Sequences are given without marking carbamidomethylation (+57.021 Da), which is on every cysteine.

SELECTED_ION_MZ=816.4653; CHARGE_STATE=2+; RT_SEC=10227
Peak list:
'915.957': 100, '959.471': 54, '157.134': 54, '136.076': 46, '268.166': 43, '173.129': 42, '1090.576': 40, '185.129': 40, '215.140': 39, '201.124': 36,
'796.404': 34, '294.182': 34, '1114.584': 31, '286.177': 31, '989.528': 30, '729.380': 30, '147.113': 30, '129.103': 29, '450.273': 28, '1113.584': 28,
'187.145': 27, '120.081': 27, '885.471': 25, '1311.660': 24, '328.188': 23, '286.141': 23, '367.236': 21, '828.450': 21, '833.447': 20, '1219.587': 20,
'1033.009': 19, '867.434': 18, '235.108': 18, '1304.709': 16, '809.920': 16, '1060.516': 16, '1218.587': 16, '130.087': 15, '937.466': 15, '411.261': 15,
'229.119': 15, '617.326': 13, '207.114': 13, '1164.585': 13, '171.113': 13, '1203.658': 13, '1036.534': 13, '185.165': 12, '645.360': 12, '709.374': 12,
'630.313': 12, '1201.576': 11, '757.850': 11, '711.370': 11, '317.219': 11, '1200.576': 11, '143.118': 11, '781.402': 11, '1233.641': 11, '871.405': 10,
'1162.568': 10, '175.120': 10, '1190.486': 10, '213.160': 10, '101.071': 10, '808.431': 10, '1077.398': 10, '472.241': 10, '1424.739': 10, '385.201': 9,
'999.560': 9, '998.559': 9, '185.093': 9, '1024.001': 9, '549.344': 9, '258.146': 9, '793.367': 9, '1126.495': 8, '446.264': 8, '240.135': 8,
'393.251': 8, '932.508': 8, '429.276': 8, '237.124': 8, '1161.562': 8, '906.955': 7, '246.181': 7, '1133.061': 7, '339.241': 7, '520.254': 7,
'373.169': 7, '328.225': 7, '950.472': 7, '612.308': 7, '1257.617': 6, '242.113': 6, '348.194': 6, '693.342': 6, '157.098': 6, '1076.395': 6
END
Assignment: TLLTLTGVSTLEEVR (0.99)
PTMs: none | Error: +1.2 ppm | Matched intensity: 16% | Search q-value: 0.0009 | Protein match: Glycerol-3-phosphate phosphatase (PGP, Q5F4B1) | Position in protein: 267-281 | Residues the ladder does not order: T1-L2, S9-T10, L11-V14
Annotated peaks:
175.120: y1
187.145: a2
215.140: b2
328.225: b3
411.261: b4-H2O
429.276: b4
645.360: y5
729.380: y6-NH3
833.447: y7
932.508: y8
989.528: y9
1090.576: y10
1203.658: y11
1304.709: y12

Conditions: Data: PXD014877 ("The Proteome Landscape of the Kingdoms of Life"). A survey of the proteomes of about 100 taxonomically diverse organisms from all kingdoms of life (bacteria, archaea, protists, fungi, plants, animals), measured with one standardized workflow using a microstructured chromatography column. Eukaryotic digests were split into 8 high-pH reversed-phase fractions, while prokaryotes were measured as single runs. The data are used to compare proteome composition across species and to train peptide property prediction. Conditions of this sample: organism: Gallus gallus; fraction: high-pH fraction 7. Enzyme used for proteolysis: trypsin. MS/MS on Q Exactive, fragmentation by HCD.